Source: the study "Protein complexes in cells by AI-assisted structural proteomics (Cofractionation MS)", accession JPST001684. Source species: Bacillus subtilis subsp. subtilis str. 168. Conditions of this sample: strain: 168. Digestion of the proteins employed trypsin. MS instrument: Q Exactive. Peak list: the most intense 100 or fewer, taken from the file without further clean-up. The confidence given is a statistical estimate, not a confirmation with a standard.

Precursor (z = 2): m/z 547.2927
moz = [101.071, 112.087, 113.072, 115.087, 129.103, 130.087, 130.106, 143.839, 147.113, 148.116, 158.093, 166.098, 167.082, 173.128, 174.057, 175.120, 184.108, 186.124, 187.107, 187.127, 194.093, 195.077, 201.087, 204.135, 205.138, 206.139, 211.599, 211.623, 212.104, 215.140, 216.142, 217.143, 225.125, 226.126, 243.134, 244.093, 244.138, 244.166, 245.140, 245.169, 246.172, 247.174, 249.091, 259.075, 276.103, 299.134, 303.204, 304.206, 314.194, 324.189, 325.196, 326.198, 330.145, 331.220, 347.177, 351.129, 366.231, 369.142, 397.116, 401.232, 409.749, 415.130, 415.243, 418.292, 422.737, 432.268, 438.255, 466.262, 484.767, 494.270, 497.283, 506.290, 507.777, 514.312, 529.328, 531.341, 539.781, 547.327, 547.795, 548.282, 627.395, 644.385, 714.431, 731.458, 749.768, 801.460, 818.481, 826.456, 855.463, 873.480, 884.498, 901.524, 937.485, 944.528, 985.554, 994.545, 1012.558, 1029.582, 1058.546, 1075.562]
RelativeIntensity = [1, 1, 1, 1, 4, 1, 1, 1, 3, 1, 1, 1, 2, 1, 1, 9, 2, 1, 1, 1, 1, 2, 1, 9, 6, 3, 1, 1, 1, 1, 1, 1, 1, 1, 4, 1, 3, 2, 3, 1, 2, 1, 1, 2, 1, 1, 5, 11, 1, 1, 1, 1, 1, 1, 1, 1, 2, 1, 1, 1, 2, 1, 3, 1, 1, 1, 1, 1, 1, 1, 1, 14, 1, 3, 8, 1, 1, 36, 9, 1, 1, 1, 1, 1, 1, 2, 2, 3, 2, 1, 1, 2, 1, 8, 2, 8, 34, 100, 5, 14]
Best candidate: QM[+15.9949]SSLVTRR
Confidence in the match: 90%
Elemental formula: C43H80N16O15S
Monoisotopic mass: 1092.5710 Da
Bond coverage: 6 of 8
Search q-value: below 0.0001
Protein match: Dihydrolipoyl dehydrogenase (pdhD, P21880)
Protein's organism: Bacillus subtilis
Neutral mass: 1092.571 Da
Explained peaks: 101.071 = a1; 112.087 = imm(R-NH3); 158.093 = y1-NH3; 175.120 = y1; 212.104 = b2-CH4SO; 259.075 = b2-NH3; 276.103 = b2; 299.134 = b3-CH4SO; 314.194 = y2-NH3; 331.220 = y2; 366.231 = y6++; 401.232 = y7-NH3++; 409.749 = y7++; 415.243 = y3-NH3; 432.268 = y3; 514.312 = y4-NH3; 531.341 = y4; 627.395 = y5-NH3; 714.431 = y6-NH3; 731.458 = y6; 801.460 = y7-NH3; 818.481 = y7; 901.524 = y8-CH4SO